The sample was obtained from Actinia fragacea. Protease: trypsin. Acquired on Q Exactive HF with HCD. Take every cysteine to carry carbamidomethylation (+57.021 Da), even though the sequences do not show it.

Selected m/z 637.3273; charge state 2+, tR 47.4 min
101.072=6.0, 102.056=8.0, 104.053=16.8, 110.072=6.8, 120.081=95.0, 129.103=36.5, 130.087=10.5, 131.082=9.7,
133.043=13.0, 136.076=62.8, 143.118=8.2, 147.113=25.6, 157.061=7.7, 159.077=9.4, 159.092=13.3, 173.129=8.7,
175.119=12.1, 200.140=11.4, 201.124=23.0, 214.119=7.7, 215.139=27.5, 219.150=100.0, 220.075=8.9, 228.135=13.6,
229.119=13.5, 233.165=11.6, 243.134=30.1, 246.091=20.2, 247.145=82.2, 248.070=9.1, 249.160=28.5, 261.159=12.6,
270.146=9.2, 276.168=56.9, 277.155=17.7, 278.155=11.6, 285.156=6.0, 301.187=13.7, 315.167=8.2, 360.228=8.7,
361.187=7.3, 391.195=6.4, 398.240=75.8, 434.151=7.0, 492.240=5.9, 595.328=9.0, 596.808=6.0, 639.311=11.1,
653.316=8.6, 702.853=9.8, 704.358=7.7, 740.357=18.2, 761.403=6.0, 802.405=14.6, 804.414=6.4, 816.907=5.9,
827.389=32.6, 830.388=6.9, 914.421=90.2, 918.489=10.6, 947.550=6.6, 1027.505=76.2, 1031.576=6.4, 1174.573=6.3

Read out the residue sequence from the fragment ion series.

The uncharged mass of the precursor at m/z 637.3273 (2+) is 1272.640 Da.

y ions read from the C-terminal end; the starting point is water plus a proton (19.018):
y1 175.119: +156.101 = R
y2 276.168: +101.049 = T
y3 391.195: +115.027 = D
y4 492.240: +101.045 = T
y5 639.311: +147.071 = F
y6 740.357: +101.046 = T
y7 827.389: +87.032 = S
y8 914.421: +87.032 = S
y9 1027.505: +113.084 = L/I
y10 1174.573: +147.068 = F
Last y ion to whole peptide (MH+): 99.07 = V

Here is the b series, read from the N-terminus and starting from a proton (1.007):
b2 247.145: +246.138 = a gap, perhaps F + V
b3 360.228: +113.083 = L/I

The sequence assigned to this spectrum is VFLSSTFTDTR, and its computed mass is 1272.635 Da. Caveat: nothing in these steps tells L from I.

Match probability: 0.99
Peak identities: 175.119 = y1 +R, 276.168 = y2 +T, 391.195 = y3 +D, 492.240 = y4 +T, 639.311 = y5 +F, 740.357 = y6 +T, 827.389 = y7 +S, 914.421 = y8 +S, 1027.505 = y9 +L, 1174.573 = y10 +F, 247.145 = b2 +VF, 360.228 = b3 +L, 219.150 = a2, 173.129 = int LS-CO, 201.124 = int LS, 233.165 = int FL-CO, 261.159 = int FL, 120.081 = F immonium